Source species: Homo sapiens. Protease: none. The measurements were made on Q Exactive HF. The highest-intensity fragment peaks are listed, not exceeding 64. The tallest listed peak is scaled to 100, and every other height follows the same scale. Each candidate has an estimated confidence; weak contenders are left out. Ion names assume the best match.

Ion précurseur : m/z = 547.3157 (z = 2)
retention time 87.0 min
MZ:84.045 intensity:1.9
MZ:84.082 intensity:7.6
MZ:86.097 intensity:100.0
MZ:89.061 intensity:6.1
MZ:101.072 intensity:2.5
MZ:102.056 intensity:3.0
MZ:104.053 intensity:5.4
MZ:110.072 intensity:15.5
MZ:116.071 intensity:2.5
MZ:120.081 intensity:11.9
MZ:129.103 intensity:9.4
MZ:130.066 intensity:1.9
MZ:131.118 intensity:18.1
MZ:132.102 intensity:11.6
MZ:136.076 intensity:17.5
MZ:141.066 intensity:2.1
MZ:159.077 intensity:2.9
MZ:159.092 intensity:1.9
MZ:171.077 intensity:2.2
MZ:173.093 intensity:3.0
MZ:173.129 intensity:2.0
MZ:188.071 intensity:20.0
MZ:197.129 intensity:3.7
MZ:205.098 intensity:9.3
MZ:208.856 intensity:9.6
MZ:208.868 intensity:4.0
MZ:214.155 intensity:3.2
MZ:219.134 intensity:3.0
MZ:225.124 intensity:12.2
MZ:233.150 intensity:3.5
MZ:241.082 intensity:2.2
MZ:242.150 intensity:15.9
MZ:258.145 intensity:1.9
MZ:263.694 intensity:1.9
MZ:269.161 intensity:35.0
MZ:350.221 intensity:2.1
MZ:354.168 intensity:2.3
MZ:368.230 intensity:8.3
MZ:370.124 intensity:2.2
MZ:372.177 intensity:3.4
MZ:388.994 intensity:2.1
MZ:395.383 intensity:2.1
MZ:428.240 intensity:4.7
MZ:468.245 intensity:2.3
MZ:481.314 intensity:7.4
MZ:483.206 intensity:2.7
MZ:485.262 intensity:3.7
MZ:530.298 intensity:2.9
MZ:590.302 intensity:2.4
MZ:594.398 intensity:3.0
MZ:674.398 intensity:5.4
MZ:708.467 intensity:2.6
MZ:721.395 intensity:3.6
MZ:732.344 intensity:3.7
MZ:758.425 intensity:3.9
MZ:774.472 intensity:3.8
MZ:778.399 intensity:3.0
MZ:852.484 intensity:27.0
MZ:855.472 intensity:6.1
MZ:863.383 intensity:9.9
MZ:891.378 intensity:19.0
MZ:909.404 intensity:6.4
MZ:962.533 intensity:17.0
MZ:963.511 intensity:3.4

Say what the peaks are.
ion	m/z
imm(L/I)	86.097
y2	269.161
y7	852.484
b8	962.533
b2	242.150
imm(H)	110.072
b2-NH3	225.124
y1	132.102
y3	368.230
y4	481.314
EEIL internal	485.262
EEI internal	372.177
y8-NH3	963.511
a2	214.155
imm(E)	102.056
y5	594.398
b4-NH3	483.206
imm(Q)	101.072
b3-NH3	354.168
y3-H2O	350.221
imm(E-H2O)	84.045

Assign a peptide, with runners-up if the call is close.
IQEEILVHI
Conf.: firm, 99%

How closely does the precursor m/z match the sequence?
Theoretical m/z 547.3162; mass error -1.0 ppm.

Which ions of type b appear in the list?
b2 and b8.